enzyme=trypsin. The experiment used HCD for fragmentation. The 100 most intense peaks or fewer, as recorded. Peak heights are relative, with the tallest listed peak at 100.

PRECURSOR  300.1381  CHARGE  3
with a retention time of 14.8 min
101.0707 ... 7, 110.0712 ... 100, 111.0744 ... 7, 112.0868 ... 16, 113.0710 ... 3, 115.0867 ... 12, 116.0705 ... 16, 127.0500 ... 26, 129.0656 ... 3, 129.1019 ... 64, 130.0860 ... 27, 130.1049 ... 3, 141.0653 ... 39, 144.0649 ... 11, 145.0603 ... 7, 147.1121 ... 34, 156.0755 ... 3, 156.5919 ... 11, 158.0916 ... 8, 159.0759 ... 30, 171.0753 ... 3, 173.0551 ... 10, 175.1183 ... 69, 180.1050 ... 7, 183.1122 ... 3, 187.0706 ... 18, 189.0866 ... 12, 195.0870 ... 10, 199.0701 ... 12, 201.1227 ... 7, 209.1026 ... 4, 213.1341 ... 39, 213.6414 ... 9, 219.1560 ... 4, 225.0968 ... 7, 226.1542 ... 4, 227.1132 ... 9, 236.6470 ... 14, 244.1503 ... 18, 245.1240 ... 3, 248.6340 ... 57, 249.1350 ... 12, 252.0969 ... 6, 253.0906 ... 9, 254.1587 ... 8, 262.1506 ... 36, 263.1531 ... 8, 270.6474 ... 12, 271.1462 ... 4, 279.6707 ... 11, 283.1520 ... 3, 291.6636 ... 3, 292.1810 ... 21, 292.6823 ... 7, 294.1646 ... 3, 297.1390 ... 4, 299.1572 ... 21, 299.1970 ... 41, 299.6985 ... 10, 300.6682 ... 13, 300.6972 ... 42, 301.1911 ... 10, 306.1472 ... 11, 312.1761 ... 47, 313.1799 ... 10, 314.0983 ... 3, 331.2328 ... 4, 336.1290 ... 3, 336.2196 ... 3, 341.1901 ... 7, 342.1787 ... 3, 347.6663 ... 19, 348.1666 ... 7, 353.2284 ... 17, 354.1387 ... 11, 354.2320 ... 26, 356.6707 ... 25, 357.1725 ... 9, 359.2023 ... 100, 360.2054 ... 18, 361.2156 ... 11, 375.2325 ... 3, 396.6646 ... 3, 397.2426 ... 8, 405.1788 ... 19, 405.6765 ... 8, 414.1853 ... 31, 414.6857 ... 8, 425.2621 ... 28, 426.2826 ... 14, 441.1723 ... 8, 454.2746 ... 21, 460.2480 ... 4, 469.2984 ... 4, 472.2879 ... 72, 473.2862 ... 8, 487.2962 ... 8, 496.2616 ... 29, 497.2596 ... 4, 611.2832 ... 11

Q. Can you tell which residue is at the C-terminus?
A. Arginine (R).

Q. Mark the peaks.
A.
175.1183  y1 +R
262.1506  y2 +S
359.2023  y3 +P
180.1050  y3^2+
496.2616  y4 +H
248.6340  y4^2+
611.2832  y5 +D
306.1472  y5^2+
356.6707  y6^2+ +T
414.1853  y7^2+ +D
187.0706  b2 +AD
158.0916  y1-NH3
245.1240  y2-NH3
341.1901  y3-H2O
342.1787  y3-NH3
297.1390  y5-H2O^2+
347.6663  y6-H2O^2+
405.1788  y7-H2O^2+
159.0759  a2
225.0968  internal DH-CO
253.0906  internal DH
336.1290  internal TDH-H2O
354.1387  internal TDH
110.0712  immonium H
112.0868  immonium R-NH3
111.0744  immonium H isotope
249.1350  y4^2+ isotope
263.1531  y2 isotope
348.1666  y6-H2O^2+ isotope
357.1725  y6^2+ isotope
360.2054  y3 isotope
405.6765  y7-H2O^2+ isotope
414.6857  y7^2+ isotope

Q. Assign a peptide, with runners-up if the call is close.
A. ADTDHPSR
How sure: 99%
Not ruled out: none

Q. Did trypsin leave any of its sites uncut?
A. Missed sites: 0.

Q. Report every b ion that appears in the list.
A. b2.